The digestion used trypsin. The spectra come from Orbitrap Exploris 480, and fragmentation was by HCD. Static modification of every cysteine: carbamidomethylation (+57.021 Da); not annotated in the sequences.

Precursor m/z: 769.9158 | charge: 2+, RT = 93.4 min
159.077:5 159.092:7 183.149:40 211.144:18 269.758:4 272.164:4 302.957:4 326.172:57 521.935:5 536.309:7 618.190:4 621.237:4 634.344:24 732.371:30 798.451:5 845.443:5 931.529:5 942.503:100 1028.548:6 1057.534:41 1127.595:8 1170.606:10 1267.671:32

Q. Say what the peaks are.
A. 732.371 (y6), 845.443 (y7 +L), 942.503 (y8 +P), 1057.534 (y9 +D), 1170.606 (y10 +I), 634.344 (y11++ +P), 159.077 (b2 +TG), 272.164 (b3 +I), 1267.671 (b12), 183.149 (internal IP-CO), 211.144 (internal IP), 326.172 (internal PID), 536.309 (internal PIDPL)

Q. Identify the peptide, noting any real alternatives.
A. TGIPIDPLPEYAPR 0.99

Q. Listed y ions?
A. y6, y7, y8, y9, y10 and y11.

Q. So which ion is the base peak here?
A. m/z 942.503 is due to y8, that is, the last 8 residues (PLPEYAPR), charge 1+.

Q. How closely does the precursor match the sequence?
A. A theoretical m/z of 769.9143 puts the error at +2.0 ppm.

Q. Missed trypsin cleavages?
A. No, none.